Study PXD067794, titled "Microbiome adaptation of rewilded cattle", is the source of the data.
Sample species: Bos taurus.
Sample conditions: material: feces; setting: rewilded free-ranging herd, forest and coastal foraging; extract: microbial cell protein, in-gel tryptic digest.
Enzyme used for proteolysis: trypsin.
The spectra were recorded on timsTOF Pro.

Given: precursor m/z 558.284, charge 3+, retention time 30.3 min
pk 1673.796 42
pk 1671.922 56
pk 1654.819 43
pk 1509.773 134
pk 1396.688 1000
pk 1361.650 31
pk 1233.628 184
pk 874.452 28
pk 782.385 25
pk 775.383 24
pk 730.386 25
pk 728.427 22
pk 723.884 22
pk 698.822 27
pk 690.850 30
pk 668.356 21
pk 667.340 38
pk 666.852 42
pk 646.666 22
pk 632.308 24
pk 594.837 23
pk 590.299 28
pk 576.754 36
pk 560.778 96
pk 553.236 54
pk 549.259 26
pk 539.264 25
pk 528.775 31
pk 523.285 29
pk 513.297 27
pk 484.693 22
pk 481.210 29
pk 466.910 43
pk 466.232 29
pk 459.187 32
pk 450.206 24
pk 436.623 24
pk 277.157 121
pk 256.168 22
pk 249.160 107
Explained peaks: 249.16 (a2), 277.16 (b2), 466.23 (y11(3+)), 481.21 (YIM[+15.9949]G internal), 528.78 (y9-CH4SO(2+)), 560.78 (y9(2+)), 1233.63 (y10), 1396.69 (y11), 1509.77 (y12)
Best hit: YIYIM[+15.9949]GIQERNEK (90%)
PTMs: oxidation on M5; Share of listed intensity explained: 65%; Organism: Bos taurus